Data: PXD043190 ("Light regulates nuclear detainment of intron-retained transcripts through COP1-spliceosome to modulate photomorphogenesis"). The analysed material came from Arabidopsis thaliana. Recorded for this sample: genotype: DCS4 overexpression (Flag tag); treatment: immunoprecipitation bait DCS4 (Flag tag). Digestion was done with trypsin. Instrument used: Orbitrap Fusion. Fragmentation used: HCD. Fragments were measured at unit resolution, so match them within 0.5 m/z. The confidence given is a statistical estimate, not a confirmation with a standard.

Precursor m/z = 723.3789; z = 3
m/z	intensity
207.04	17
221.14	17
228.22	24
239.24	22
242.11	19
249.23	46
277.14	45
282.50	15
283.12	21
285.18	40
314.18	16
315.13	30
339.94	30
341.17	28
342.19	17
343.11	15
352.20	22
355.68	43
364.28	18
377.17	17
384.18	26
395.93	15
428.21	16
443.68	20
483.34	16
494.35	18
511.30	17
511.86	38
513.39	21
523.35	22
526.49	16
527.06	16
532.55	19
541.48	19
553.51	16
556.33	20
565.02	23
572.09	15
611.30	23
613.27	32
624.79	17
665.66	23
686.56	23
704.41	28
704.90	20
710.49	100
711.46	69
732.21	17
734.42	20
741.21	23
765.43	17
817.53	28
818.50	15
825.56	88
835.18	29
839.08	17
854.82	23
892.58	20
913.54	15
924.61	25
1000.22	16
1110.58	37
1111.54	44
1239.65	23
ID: YISILNIIQGEVDPTQVHE - 0.99
Precursor mass error: -0.6 ppm
Intensity explained: 37%
Backbone bonds with an ion: 11 of 18
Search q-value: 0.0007
Observed mass: 2167.115 Da
Specificity: one end was not made by the enzyme
Assignments: a2 (249.23), b2 (277.14), y2 (285.18), y6++ (355.68), b3 (364.28), y3 (384.18), y4-H2O (494.35), y5 (613.27), b6 (704.41), y6 (710.49), b7 (817.53), b7 13C (818.50), y7 (825.56), b8-NH3 (913.54), y8 (924.61), y10 (1110.58)